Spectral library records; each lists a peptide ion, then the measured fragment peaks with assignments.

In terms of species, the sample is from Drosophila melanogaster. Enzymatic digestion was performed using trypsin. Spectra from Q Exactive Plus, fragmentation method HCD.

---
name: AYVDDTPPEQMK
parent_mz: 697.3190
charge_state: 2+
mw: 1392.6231
peakList:
  - {Mz: 97.171, abundance: 100}
  - {Mz: 100.064, abundance: 50}
  - {Mz: 101.071, abundance: 94, ion: "imm Q"}
  - {Mz: 110.072, abundance: 117}
  - {Mz: 128.058, abundance: 54}
  - {Mz: 129.102, abundance: 162, ion: "y(1)-H2O+"}
  - {Mz: 130.087, abundance: 61, ion: "y(1)-NH3+"}
  - {Mz: 136.076, abundance: 402, ion: "imm Y"}
  - {Mz: 145.097, abundance: 40}
  - {Mz: 147.113, abundance: 105, ion: "y(1)+"}
  - {Mz: 155.118, abundance: 40}
  - {Mz: 169.097, abundance: 43}
  - {Mz: 175.087, abundance: 55}
  - {Mz: 175.119, abundance: 72}
  - {Mz: 201.123, abundance: 108}
  - {Mz: 204.135, abundance: 59}
  - {Mz: 207.113, abundance: 833, ion: "a(2)+"}
  - {Mz: 215.103, abundance: 70, ion: "internal VD"}
  - {Mz: 217.082, abundance: 59, ion: "internal DT"}
  - {Mz: 229.119, abundance: 101}
  - {Mz: 230.077, abundance: 48}
  - {Mz: 235.096, abundance: 45}
  - {Mz: 235.108, abundance: 979, ion: "b(2)+"}
  - {Mz: 235.144, abundance: 53, ion: "internal YV-CO"}
  - {Mz: 244.166, abundance: 40}
  - {Mz: 263.139, abundance: 46, ion: "internal YV"}
  - {Mz: 274.119, abundance: 50}
  - {Mz: 278.153, abundance: 52, ion: "y(2)+"}
  - {Mz: 291.166, abundance: 82}
  - {Mz: 330.130, abundance: 69, ion: "internal VDD"}
  - {Mz: 332.109, abundance: 55, ion: "internal DDT"}
  - {Mz: 334.176, abundance: 91, ion: "b(3)+"}
  - {Mz: 339.168, abundance: 41}
  - {Mz: 365.184, abundance: 58, ion: "y(6)++"}
  - {Mz: 389.185, abundance: 45, ion: "y(3)-NH3+"}
  - {Mz: 403.146, abundance: 53}
  - {Mz: 406.212, abundance: 49, ion: "y(3)+"}
  - {Mz: 413.167, abundance: 61}
  - {Mz: 431.177, abundance: 83, ion: "internal VDDT"}
  - {Mz: 449.205, abundance: 70, ion: "b(4)+"}
  - {Mz: 450.239, abundance: 61}
  - {Mz: 493.240, abundance: 65}
  - {Mz: 542.284, abundance: 49}
  - {Mz: 551.287, abundance: 102}
  - {Mz: 571.263, abundance: 71, ion: "y(10)-H2O++"}
  - {Mz: 601.266, abundance: 54}
  - {Mz: 632.307, abundance: 126, ion: "y(5)+"}
  - {Mz: 665.278, abundance: 64, ion: "b(6)+"}
  - {Mz: 679.337, abundance: 93}
  - {Mz: 687.846, abundance: 198}
  - {Mz: 688.340, abundance: 297}
  - {Mz: 711.351, abundance: 60, ion: "y(6)-H2O+"}
  - {Mz: 729.360, abundance: 999, ion: "y(6)+"}
  - {Mz: 757.365, abundance: 42}
  - {Mz: 762.417, abundance: 44}
  - {Mz: 830.409, abundance: 313, ion: "y(7)+"}
  - {Mz: 863.461, abundance: 57}
  - {Mz: 945.435, abundance: 190, ion: "y(8)+"}
  - {Mz: 964.510, abundance: 81}
  - {Mz: 987.943, abundance: 44}
  - {Mz: 1042.451, abundance: 65, ion: "y(9)-H2O+"}
  - {Mz: 1060.462, abundance: 604, ion: "y(9)+"}
  - {Mz: 1112.553, abundance: 40}
  - {Mz: 1159.530, abundance: 293, ion: "y(10)+"}
Probability: 0.99

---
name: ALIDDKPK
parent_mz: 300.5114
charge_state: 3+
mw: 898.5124
peakList:
  - {Mz: 63.396, abundance: 66}
  - {Mz: 66.924, abundance: 12}
  - {Mz: 69.071, abundance: 36}
  - {Mz: 70.066, abundance: 27, ion: "imm P"}
  - {Mz: 71.086, abundance: 36}
  - {Mz: 72.082, abundance: 13}
  - {Mz: 83.086, abundance: 14}
  - {Mz: 84.045, abundance: 10}
  - {Mz: 84.081, abundance: 77, ion: "imm K-NH3"}
  - {Mz: 85.102, abundance: 32}
  - {Mz: 86.097, abundance: 999, ion: "imm L/I"}
  - {Mz: 88.040, abundance: 12, ion: "imm D"}
  - {Mz: 97.102, abundance: 11}
  - {Mz: 97.169, abundance: 19}
  - {Mz: 110.072, abundance: 14}
  - {Mz: 120.081, abundance: 14}
  - {Mz: 129.102, abundance: 154, ion: "y(1)-H2O+"}
  - {Mz: 130.086, abundance: 20, ion: "y(1)-NH3+"}
  - {Mz: 147.113, abundance: 41, ion: "y(1)+"}
  - {Mz: 157.134, abundance: 291, ion: "a(2)+"}
  - {Mz: 170.060, abundance: 29}
  - {Mz: 175.119, abundance: 13}
  - {Mz: 183.113, abundance: 10}
  - {Mz: 185.128, abundance: 65, ion: "b(2)+"}
  - {Mz: 199.181, abundance: 147, ion: "internal LI-CO"}
  - {Mz: 201.123, abundance: 25, ion: "internal ID-CO"}
  - {Mz: 205.934, abundance: 10}
  - {Mz: 207.070, abundance: 13}
  - {Mz: 213.135, abundance: 14}
  - {Mz: 221.047, abundance: 10}
  - {Mz: 222.018, abundance: 16}
  - {Mz: 225.081, abundance: 15}
  - {Mz: 226.119, abundance: 15}
  - {Mz: 226.155, abundance: 38, ion: "y(2)-H2O+"}
  - {Mz: 227.175, abundance: 29, ion: "internal LI"}
  - {Mz: 229.118, abundance: 37, ion: "internal ID"}
  - {Mz: 244.129, abundance: 11, ion: "internal DK"}
  - {Mz: 244.147, abundance: 56, ion: "y(4)++"}
  - {Mz: 244.166, abundance: 105, ion: "y(2)+"}
  - {Mz: 256.006, abundance: 13}
  - {Mz: 257.247, abundance: 29}
  - {Mz: 281.908, abundance: 13}
  - {Mz: 282.052, abundance: 13}
  - {Mz: 288.203, abundance: 21}
  - {Mz: 290.655, abundance: 20}
  - {Mz: 323.135, abundance: 15}
  - {Mz: 341.146, abundance: 11}
  - {Mz: 358.203, abundance: 65, ion: "y(6)++"}
  - {Mz: 372.260, abundance: 27, ion: "y(3)+"}
  - {Mz: 487.288, abundance: 66, ion: "y(4)+"}
  - {Mz: 584.304, abundance: 15, ion: "y(5)-H2O+"}
  - {Mz: 602.315, abundance: 273, ion: "y(5)+"}
  - {Mz: 715.398, abundance: 33, ion: "y(6)+"}
Probability: 0.99

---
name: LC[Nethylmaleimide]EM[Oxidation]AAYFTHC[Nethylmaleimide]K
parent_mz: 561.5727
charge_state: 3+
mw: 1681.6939
peakList:
  - {Mz: 120.081, abundance: 665, ion: "imm F"}
  - {Mz: 129.103, abundance: 676, ion: "y(1)-H2O+"}
  - {Mz: 130.087, abundance: 198, ion: "y(1)-NH3+"}
  - {Mz: 136.076, abundance: 999, ion: "imm Y"}
  - {Mz: 143.118, abundance: 115}
  - {Mz: 147.113, abundance: 324, ion: "y(1)+"}
  - {Mz: 157.097, abundance: 83}
  - {Mz: 157.134, abundance: 180}
  - {Mz: 159.092, abundance: 272}
  - {Mz: 173.129, abundance: 111}
  - {Mz: 175.119, abundance: 180}
  - {Mz: 185.165, abundance: 244}
  - {Mz: 200.139, abundance: 96}
  - {Mz: 201.069, abundance: 132}
  - {Mz: 201.124, abundance: 112}
  - {Mz: 213.087, abundance: 88}
  - {Mz: 213.160, abundance: 87}
  - {Mz: 219.080, abundance: 107, ion: "internal M[Oxidation]A"}
  - {Mz: 219.149, abundance: 101}
  - {Mz: 234.145, abundance: 146}
  - {Mz: 239.114, abundance: 92, ion: "internal TH"}
  - {Mz: 259.075, abundance: 95}
  - {Mz: 270.181, abundance: 113}
  - {Mz: 285.135, abundance: 99}
  - {Mz: 314.153, abundance: 249, ion: "a(2)+"}
  - {Mz: 330.112, abundance: 216, ion: "internal C[Nethylmaleimide]E-CO"}
  - {Mz: 342.148, abundance: 95, ion: "b(2)+"}
  - {Mz: 358.107, abundance: 145, ion: "internal C[Nethylmaleimide]E"}
  - {Mz: 375.170, abundance: 259, ion: "y(2)+"}
  - {Mz: 380.677, abundance: 92, ion: "y(5)++"}
  - {Mz: 386.183, abundance: 116, ion: "internal FTH"}
  - {Mz: 418.266, abundance: 122}
  - {Mz: 492.230, abundance: 79}
  - {Mz: 505.144, abundance: 127, ion: "internal C[Nethylmaleimide]EM[Oxidation]"}
  - {Mz: 512.229, abundance: 234, ion: "y(3)+"}
  - {Mz: 517.336, abundance: 93}
  - {Mz: 544.285, abundance: 106}
  - {Mz: 576.179, abundance: 103, ion: "internal C[Nethylmaleimide]EM[Oxidation]A"}
  - {Mz: 593.820, abundance: 86}
  - {Mz: 613.277, abundance: 309, ion: "y(4)+"}
  - {Mz: 618.227, abundance: 119, ion: "b(4)+"}
  - {Mz: 627.306, abundance: 123}
  - {Mz: 630.277, abundance: 82}
  - {Mz: 659.399, abundance: 282}
  - {Mz: 662.343, abundance: 200}
  - {Mz: 677.305, abundance: 160}
  - {Mz: 689.262, abundance: 116, ion: "b(5)+"}
  - {Mz: 708.933, abundance: 186}
  - {Mz: 724.398, abundance: 103}
  - {Mz: 753.387, abundance: 96}
  - {Mz: 756.404, abundance: 85}
  - {Mz: 760.348, abundance: 406, ion: "y(5)+"}
  - {Mz: 763.405, abundance: 130}
  - {Mz: 768.425, abundance: 101}
  - {Mz: 785.312, abundance: 158, ion: "y(11)++"}
  - {Mz: 793.986, abundance: 160}
  - {Mz: 824.344, abundance: 87}
  - {Mz: 825.402, abundance: 107}
  - {Mz: 892.441, abundance: 87}
  - {Mz: 894.507, abundance: 225}
  - {Mz: 923.410, abundance: 428, ion: "y(6)+"}
  - {Mz: 994.445, abundance: 184, ion: "y(7)+"}
  - {Mz: 1007.590, abundance: 143}
  - {Mz: 1065.482, abundance: 198, ion: "y(8)+"}
Probability: 0.99

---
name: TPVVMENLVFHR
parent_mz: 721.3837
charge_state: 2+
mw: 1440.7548
peakList:
  - {Mz: 101.071, abundance: 57}
  - {Mz: 102.056, abundance: 78, ion: "imm E"}
  - {Mz: 110.072, abundance: 104, ion: "imm H"}
  - {Mz: 116.169, abundance: 67}
  - {Mz: 120.081, abundance: 104, ion: "imm F"}
  - {Mz: 129.102, abundance: 614}
  - {Mz: 130.086, abundance: 66}
  - {Mz: 136.076, abundance: 86}
  - {Mz: 147.113, abundance: 119}
  - {Mz: 169.134, abundance: 213, ion: "internal PV-CO"}
  - {Mz: 171.113, abundance: 280, ion: "a(2)+"}
  - {Mz: 171.149, abundance: 100, ion: "internal VV-CO"}
  - {Mz: 175.119, abundance: 373, ion: "y(1)+"}
  - {Mz: 181.097, abundance: 60, ion: "b(2)-H2O+"}
  - {Mz: 183.149, abundance: 149}
  - {Mz: 187.072, abundance: 106}
  - {Mz: 197.129, abundance: 255, ion: "internal PV"}
  - {Mz: 199.108, abundance: 447, ion: "b(2)+"}
  - {Mz: 199.144, abundance: 81, ion: "internal VV"}
  - {Mz: 211.144, abundance: 195}
  - {Mz: 215.139, abundance: 147}
  - {Mz: 225.123, abundance: 67}
  - {Mz: 280.165, abundance: 96, ion: "b(3)-H2O+"}
  - {Mz: 296.197, abundance: 154, ion: "internal PVV"}
  - {Mz: 297.156, abundance: 59}
  - {Mz: 298.176, abundance: 696, ion: "b(3)+"}
  - {Mz: 312.178, abundance: 252, ion: "y(2)+"}
  - {Mz: 315.166, abundance: 154}
  - {Mz: 327.202, abundance: 72, ion: "internal NLV"}
  - {Mz: 361.244, abundance: 85}
  - {Mz: 369.250, abundance: 117, ion: "a(4)+"}
  - {Mz: 397.245, abundance: 387, ion: "b(4)+"}
  - {Mz: 427.182, abundance: 66}
  - {Mz: 428.252, abundance: 62}
  - {Mz: 459.246, abundance: 330, ion: "y(3)+"}
  - {Mz: 523.266, abundance: 81, ion: "y(8)++"}
  - {Mz: 528.285, abundance: 57, ion: "b(5)+"}
  - {Mz: 558.315, abundance: 147, ion: "y(4)+"}
  - {Mz: 572.801, abundance: 113, ion: "y(9)++"}
  - {Mz: 584.848, abundance: 89}
  - {Mz: 605.326, abundance: 58}
  - {Mz: 606.823, abundance: 63}
  - {Mz: 622.336, abundance: 162, ion: "y(10)++"}
  - {Mz: 651.358, abundance: 149}
  - {Mz: 670.861, abundance: 365, ion: "y(11)++"}
  - {Mz: 699.372, abundance: 118}
  - {Mz: 712.381, abundance: 216, ion: "precursor-H2O++"}
  - {Mz: 785.442, abundance: 289, ion: "y(6)+"}
  - {Mz: 855.448, abundance: 59}
  - {Mz: 867.432, abundance: 67, ion: "b(8)-NH3+"}
  - {Mz: 869.437, abundance: 83}
  - {Mz: 871.523, abundance: 71}
  - {Mz: 913.486, abundance: 162}
  - {Mz: 914.483, abundance: 479, ion: "y(7)+"}
  - {Mz: 931.478, abundance: 69}
  - {Mz: 1016.502, abundance: 183}
  - {Mz: 1028.487, abundance: 57}
  - {Mz: 1040.586, abundance: 321}
  - {Mz: 1045.525, abundance: 999, ion: "y(8)+"}
  - {Mz: 1069.573, abundance: 81}
  - {Mz: 1129.587, abundance: 89}
  - {Mz: 1144.591, abundance: 606, ion: "y(9)+"}
  - {Mz: 1198.612, abundance: 63}
  - {Mz: 1243.657, abundance: 297, ion: "y(10)+"}
Probability: 0.99

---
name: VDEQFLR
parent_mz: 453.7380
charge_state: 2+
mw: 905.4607
peakList:
  - {Mz: 63.898, abundance: 43}
  - {Mz: 63.900, abundance: 173}
  - {Mz: 69.034, abundance: 45}
  - {Mz: 70.066, abundance: 406}
  - {Mz: 72.082, abundance: 999, ion: "imm V"}
  - {Mz: 84.045, abundance: 70, ion: "imm E-H2O"}
  - {Mz: 84.081, abundance: 170}
  - {Mz: 86.097, abundance: 972, ion: "imm L/I"}
  - {Mz: 101.071, abundance: 60, ion: "imm Q"}
  - {Mz: 102.055, abundance: 83, ion: "imm E"}
  - {Mz: 105.070, abundance: 46}
  - {Mz: 110.072, abundance: 133}
  - {Mz: 112.087, abundance: 39, ion: "imm R-NH3"}
  - {Mz: 113.060, abundance: 65}
  - {Mz: 119.050, abundance: 613}
  - {Mz: 120.081, abundance: 397, ion: "imm F"}
  - {Mz: 121.065, abundance: 49}
  - {Mz: 129.055, abundance: 45}
  - {Mz: 129.103, abundance: 189}
  - {Mz: 130.086, abundance: 54}
  - {Mz: 136.076, abundance: 70}
  - {Mz: 143.118, abundance: 60}
  - {Mz: 147.113, abundance: 91}
  - {Mz: 165.076, abundance: 41}
  - {Mz: 169.097, abundance: 89}
  - {Mz: 175.119, abundance: 258, ion: "y(1)+"}
  - {Mz: 183.149, abundance: 225}
  - {Mz: 185.165, abundance: 328}
  - {Mz: 187.108, abundance: 153, ion: "a(2)+"}
  - {Mz: 187.144, abundance: 102}
  - {Mz: 191.537, abundance: 45}
  - {Mz: 192.036, abundance: 79}
  - {Mz: 207.113, abundance: 100}
  - {Mz: 211.144, abundance: 111}
  - {Mz: 213.160, abundance: 62}
  - {Mz: 215.103, abundance: 191, ion: "b(2)+"}
  - {Mz: 215.139, abundance: 36}
  - {Mz: 230.629, abundance: 55}
  - {Mz: 233.165, abundance: 46}
  - {Mz: 235.108, abundance: 81}
  - {Mz: 237.006, abundance: 63}
  - {Mz: 248.034, abundance: 56}
  - {Mz: 249.112, abundance: 58}
  - {Mz: 251.150, abundance: 43}
  - {Mz: 251.566, abundance: 48}
  - {Mz: 252.064, abundance: 124}
  - {Mz: 267.123, abundance: 160}
  - {Mz: 268.003, abundance: 53}
  - {Mz: 288.203, abundance: 105, ion: "y(2)+"}
  - {Mz: 304.162, abundance: 80}
  - {Mz: 335.698, abundance: 76}
  - {Mz: 338.057, abundance: 38}
  - {Mz: 339.053, abundance: 190}
  - {Mz: 357.062, abundance: 66}
  - {Mz: 385.079, abundance: 69}
  - {Mz: 421.754, abundance: 59}
  - {Mz: 435.271, abundance: 107, ion: "y(3)+"}
  - {Mz: 460.252, abundance: 317}
  - {Mz: 563.330, abundance: 109, ion: "y(4)+"}
  - {Mz: 670.389, abundance: 132}
  - {Mz: 692.373, abundance: 226, ion: "y(5)+"}
  - {Mz: 694.352, abundance: 342}
  - {Mz: 793.422, abundance: 65}
  - {Mz: 807.401, abundance: 263, ion: "y(6)+"}
Probability: 0.99